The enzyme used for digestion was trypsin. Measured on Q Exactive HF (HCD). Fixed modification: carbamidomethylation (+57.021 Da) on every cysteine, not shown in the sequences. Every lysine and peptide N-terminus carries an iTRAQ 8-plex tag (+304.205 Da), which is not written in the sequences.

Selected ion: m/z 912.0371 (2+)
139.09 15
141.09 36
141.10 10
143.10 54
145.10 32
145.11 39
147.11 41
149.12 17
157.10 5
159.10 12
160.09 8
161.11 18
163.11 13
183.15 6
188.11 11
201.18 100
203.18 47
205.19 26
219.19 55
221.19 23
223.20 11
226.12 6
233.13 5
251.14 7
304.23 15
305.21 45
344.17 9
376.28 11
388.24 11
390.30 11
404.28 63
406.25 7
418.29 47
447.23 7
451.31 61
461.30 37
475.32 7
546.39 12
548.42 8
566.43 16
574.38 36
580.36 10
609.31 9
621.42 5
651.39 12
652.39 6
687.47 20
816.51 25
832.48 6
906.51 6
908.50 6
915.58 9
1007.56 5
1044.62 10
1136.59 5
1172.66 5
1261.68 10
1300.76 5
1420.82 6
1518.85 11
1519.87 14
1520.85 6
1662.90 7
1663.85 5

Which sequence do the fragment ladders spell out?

Given a precursor m/z of 912.0371 and a charge of 2+, the neutral mass equals 1822.060 Da.

The y-ion series, read from the C-terminus, with a start of 19.018 (water plus a proton):
y1 451.31: +432.29 = K(+304.21)
y2 580.36: +129.05 = E
y3 651.39: +71.03 = A
y5 908.50: +257.11 = possibly A + W, or E + Q
y6 1007.56: +99.06 = V
y7 1136.59: +129.03 = E
From the last y ion to the intact peptide (MH+): 686.48 = an unresolved gap

b ladder from the N-terminus, baseline proton = 1.007:
b1 404.28: +403.27 = V with the terminal +304.21
b2 461.30: +57.02 = G
b3 574.38: +113.08 = L/I
b4 687.47: +113.09 = L/I
b5 816.51: +129.04 = E
b6 915.58: +99.07 = V
b7 1044.62: +129.04 = E
b8 1172.66: +128.04 = Q
From the last b ion up to MH+ less water: 632.40 = an unresolved gap

VGLIEVEQAEK is the matched peptide, and its calculated mass is 1822.066 Da. Note that the steps do not separate L from I.

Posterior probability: 0.99
Fragment assignments:
tag ion 305.21
a1 376.28
b1 404.28
y1 451.31
b2 461.30
a3 546.39
b3 574.38
y2 580.36
y3 651.39
b4 687.47
b5 816.51
y5 908.50
b6 915.58
y6 1007.56
b7 1044.62
y7 1136.59
b8 1172.66